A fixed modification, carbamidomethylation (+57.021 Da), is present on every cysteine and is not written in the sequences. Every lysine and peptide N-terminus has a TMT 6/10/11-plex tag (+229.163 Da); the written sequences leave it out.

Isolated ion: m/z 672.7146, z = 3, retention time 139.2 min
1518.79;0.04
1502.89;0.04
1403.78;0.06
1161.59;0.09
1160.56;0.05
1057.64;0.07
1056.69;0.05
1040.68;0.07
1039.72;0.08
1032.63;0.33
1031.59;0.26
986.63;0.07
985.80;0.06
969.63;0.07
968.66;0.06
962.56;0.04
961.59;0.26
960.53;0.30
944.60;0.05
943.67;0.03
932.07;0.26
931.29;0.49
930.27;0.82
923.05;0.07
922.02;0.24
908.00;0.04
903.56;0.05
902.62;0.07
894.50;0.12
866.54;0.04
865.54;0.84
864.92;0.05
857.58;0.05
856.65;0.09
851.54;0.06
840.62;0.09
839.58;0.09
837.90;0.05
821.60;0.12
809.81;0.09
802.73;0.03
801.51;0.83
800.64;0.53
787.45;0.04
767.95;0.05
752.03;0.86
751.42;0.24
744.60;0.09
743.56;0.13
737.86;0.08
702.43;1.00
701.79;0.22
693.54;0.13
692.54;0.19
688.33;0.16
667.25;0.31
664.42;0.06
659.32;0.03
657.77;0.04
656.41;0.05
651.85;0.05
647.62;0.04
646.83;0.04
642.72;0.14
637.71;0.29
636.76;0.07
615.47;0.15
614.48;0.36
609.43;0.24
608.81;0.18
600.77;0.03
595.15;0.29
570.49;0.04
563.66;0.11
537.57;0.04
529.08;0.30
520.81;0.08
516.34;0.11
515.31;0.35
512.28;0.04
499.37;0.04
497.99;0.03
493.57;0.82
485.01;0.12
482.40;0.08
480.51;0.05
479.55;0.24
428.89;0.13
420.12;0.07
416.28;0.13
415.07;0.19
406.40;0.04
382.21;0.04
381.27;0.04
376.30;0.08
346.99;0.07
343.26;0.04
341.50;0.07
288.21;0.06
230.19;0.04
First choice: LRPLFEACGEVVQIR (prob. 0.99)
Modifications: only the fixed ones; Chemical formula: C87[13C]4H151N24[15N]O24S; Monoisotopic mass: 2015.1189 Da; Organism: Homo sapiens; Neutral mass: 2015.122 Da; Residues the ladder does not order: P3-F5, I14-R15
Assigned peaks: 493.57 (b6²⁺); 800.64 (y7); 614.48 (y5); 515.31 (y4); 960.53 (y8); 529.08 (b7²⁺); 637.71 (b9²⁺); 1031.59 (y9); 751.42 (b11²⁺); 701.79 (b10²⁺ or y12-H2O²⁺); 692.54 (b4-NH3); 608.81 (b8²⁺); 615.47 (y5 13C); 428.89 (b5²⁺); 416.28 (y3); 743.56 (y6); 839.58 (b5-NH3); 856.65 (b5); 482.40 (b2-NH3); 1403.78 (y12-NH3); 968.66 (b6-NH3); 985.80 (b6); 288.21 (y2); 864.92 (b13²⁺); 1160.56 (y10); 1056.69 (b7); 857.58 (b5 13C); 499.37 (b2); 343.26 (b1)

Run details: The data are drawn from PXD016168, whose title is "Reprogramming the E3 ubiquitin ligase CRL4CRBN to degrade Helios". Origin (species): Homo sapiens. Recorded for this sample: run type: fraction series; strain: Jurkat; material: cells; health: T-cell acute lymphoblastic leukemia cell line; time: 4 hours; tmt channels: vehicle (DMSO) x3, ALV1 1 µM, ALV2 1 µM; fraction: 12. Peptides were generated by digestion with trypsin. Acquisition details: instrument Orbitrap Fusion Lumos, fragmentation CID. The fragment scans are low resolution (about ±0.5 m/z).